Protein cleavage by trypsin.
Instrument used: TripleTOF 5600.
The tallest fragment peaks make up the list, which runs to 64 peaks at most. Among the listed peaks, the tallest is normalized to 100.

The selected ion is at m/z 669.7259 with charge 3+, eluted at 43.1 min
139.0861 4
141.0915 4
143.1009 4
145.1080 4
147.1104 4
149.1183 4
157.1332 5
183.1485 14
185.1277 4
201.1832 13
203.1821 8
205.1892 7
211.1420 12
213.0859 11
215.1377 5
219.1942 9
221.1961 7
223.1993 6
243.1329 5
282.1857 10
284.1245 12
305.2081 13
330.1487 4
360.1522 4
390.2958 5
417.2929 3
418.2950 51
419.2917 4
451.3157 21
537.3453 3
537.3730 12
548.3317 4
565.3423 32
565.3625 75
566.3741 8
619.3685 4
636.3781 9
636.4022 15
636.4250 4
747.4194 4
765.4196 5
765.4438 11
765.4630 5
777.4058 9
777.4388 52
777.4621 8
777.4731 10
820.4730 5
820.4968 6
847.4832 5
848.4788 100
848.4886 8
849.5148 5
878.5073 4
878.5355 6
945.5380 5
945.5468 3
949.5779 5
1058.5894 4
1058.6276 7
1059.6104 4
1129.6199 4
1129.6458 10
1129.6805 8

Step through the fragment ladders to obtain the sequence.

The 3+ precursor at m/z 669.7259 corresponds to a neutral mass of 2006.156 Da.

Take water plus a proton (19.018) as the start and read the y series from the C-terminus:
y1 451.3157: +432.2979 = K(+304.21)
y3 636.4022: +185.0865 = a gap that may be A + N, or G + Q (this step gives no order)
y4 765.4438: +129.0416 = E
y5 878.5355: +113.0917 = L/I
y6 949.5779: +71.0424 = A
Subtracting the last y ion from MH+: 1057.59 = an unresolved gap

Reading from the N-terminal end, the b series starts at a proton (1.007):
b1 418.2950: +417.2877 = L/I with the terminal +304.21
b2 565.3625: +147.0675 = F
b4 777.4388: +212.0763 = a gap that may be D + P (this step gives no order)
b5 848.4788: +71.0400 = A
b6 945.5380: +97.0592 = P
b7 1058.6276: +113.0896 = L/I
b8 1129.6458: +71.0182 = A

What the steps support is [iTRAQ8plex]-LF[gap 212.0763]APLALE[gap 185.0865]K[iTRAQ8plex]; they leave the rest open. I and L are not distinguished.

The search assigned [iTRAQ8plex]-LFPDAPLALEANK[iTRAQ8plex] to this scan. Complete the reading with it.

Gap 212.0763 -> PD (212.080)
Gap 185.0865 -> AN (185.080)
Its calculated mass is 2006.166 Da, and the precursor gives 2006.156.

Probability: 0.99
Peak identities: 157.1332 = int LA-CO, 183.1485 = int PL-CO, 185.1277 = int LA, 211.1420 = int PL, 213.0859 = int PD, 215.1377 = int LE-CO, 243.1329 = int LE, 284.1245 = int PDA, 390.2958 = a1, 418.2950 = b1, 451.3157 = y1, 537.3730 = a2, 548.3317 = y2-NH3, 565.3625 = b2, 619.3685 = y3-NH3, 636.4022 = y3, 747.4194 = y4-H2O, 765.4438 = y4, 777.4388 = b4, 848.4788 = b5, 878.5355 = y5, 945.5380 = b6, 949.5779 = y6, 1058.6276 = b7, 1129.6458 = b8